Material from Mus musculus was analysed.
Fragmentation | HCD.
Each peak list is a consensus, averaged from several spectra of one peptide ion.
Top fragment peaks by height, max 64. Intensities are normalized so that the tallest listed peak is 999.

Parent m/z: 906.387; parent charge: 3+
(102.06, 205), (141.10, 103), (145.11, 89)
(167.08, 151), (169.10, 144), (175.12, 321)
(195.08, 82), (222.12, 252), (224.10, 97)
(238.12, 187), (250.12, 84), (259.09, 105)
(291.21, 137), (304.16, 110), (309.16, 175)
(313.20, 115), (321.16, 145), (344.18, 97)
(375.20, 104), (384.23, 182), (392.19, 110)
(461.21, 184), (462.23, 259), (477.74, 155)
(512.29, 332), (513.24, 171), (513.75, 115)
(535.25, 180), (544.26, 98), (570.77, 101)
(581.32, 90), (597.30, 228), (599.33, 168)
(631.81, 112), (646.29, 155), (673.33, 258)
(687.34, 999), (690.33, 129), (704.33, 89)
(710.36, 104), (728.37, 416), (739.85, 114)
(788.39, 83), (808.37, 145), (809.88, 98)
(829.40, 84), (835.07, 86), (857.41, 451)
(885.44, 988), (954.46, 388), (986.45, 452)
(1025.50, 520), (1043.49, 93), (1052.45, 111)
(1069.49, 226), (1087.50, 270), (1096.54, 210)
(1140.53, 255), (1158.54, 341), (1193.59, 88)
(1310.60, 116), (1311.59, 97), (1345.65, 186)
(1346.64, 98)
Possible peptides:
1) (itraq4)-PAAQSEEETATS(ph)PAAS(ph)PTPQSAER (confidence 90%)
2) (itraq4)-PAAQSEEETAT(ph)SPAAS(ph)PTPQSAER (confidence 5%)
PTMs: an iTRAQ 4-plex tag on the N-terminus, phosphorylation on S12 and phosphorylation on S16; Molecular formula: C102[13C]3H171N30[15N]O49P2; Theoretical neutral mass: 2716.1388 Da; Bonds covered: 18 of 23; Protein match: Eukaryotic translation initiation factor 3 subunit B (Eif3b, Q8JZQ9); Residues: 64-87; Organism: Mus musculus
Assigned peaks (first sequence):
102.06,imm. E
141.10,int PA-CO
145.11,intact tag
169.10,int PA
175.12,y1
259.09,int EE
304.16,y2
313.20,b2
344.18,y6++
375.20,y3
384.23,b3
462.23,y4
477.74,y9-H3PO4++
512.29,b4
581.32,b5-H2O
597.30,y12-H3PO4++
599.33,b5
646.29,y12++
687.34,y6
710.36,b6-H2O
728.37,b6
788.39,y7
857.41,b7
885.44,y8
954.46,y9-H3PO4
986.45,b8
1025.50,y10-H3PO4
1052.45,y9
1069.49,b9-H2O
1087.50,b9
1096.54,y11-H3PO4
1140.53,b10-H2O
1158.54,b10
1193.59,y12-H3PO4